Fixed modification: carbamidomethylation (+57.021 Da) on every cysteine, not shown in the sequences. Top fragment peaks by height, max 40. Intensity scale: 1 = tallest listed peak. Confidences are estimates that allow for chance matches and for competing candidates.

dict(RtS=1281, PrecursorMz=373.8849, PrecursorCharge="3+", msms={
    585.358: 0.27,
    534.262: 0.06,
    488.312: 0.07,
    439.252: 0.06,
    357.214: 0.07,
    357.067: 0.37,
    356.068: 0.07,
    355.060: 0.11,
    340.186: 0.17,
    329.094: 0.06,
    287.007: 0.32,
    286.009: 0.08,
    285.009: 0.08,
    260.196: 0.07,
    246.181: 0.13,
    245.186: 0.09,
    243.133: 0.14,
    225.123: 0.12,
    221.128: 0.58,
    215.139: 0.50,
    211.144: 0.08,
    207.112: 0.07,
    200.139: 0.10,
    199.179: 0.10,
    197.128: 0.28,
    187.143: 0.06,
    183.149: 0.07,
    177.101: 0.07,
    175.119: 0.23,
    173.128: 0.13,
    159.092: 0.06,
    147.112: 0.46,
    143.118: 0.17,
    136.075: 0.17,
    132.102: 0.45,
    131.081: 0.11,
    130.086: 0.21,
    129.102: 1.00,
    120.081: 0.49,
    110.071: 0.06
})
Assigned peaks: 147.112 is y1 +K; 246.181 is y2 +V; 488.312 is y4 +LE; 585.358 is y5 +P; 129.102 is y1-H2O; 130.086 is y1-NH3; 357.214 is y3-H2O; 221.128 is a2; 340.186 is int. PLE; 439.252 is int. PLEV; 120.081 is Imm-F
Top candidate: TFSAKPLEVK
Probability: 90%
Calculated monoisotopic mass: 1118.6336 Da; Explained intensity: 45%; Bond coverage: 4 of 9; Observed mass: 1118.633 Da

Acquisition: Sample details: organism: human gut metagenome; material: feces (ex vivo cultured gut microbiota). Enzymatic digestion was performed using trypsin. Recorded with HCD fragmentation (instrument: Orbitrap Exploris 480).